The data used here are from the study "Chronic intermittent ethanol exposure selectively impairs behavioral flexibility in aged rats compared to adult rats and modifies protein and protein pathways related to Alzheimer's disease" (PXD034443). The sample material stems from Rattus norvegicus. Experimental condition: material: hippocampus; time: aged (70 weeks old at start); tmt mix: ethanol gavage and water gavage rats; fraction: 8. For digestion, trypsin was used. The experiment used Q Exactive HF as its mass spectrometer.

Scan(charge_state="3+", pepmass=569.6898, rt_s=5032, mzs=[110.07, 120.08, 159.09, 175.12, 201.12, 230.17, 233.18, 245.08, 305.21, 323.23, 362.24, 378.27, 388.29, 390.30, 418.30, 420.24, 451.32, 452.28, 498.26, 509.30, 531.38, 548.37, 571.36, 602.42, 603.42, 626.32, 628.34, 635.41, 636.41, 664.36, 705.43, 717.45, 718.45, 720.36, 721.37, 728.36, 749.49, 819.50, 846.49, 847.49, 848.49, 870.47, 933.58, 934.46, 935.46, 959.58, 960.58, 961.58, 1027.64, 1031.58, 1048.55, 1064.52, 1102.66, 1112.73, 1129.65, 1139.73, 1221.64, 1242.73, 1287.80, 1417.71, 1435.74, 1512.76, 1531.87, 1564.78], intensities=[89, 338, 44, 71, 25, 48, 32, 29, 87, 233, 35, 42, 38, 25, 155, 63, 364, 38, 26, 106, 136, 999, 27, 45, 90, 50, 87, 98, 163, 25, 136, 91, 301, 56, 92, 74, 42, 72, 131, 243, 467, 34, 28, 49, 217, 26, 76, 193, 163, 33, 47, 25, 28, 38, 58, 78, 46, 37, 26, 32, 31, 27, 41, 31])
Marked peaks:
- y1, 451.32
- y2, 548.37
- y3, 635.41
- b1, 418.30
- b2, 531.38
- b3, 602.42
- b4, 717.45
- b5, 846.49
- b6, 959.58
- a1, 390.30
- tag ion, 305.21
Leading candidate: (+304.21)-LLADELISPK(+304.21)
How sure: 99%
Lower-ranked matches: none
Modified residues: a TMTpro tag on the N-terminus and a TMTpro tag on K10 | Molecular formula: C66[13C]14H137N13[15N]4O22 | Monoisotopic mass: 1706.0475 Da | Error: +0.0 ppm | Bond coverage: 9 of 9 | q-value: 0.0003 | Source protein: Phosphorylase b kinase regulatory subunit (Phkb, Q5RKH5) | Location: 453-462 | Measured neutral mass: 1706.048 Da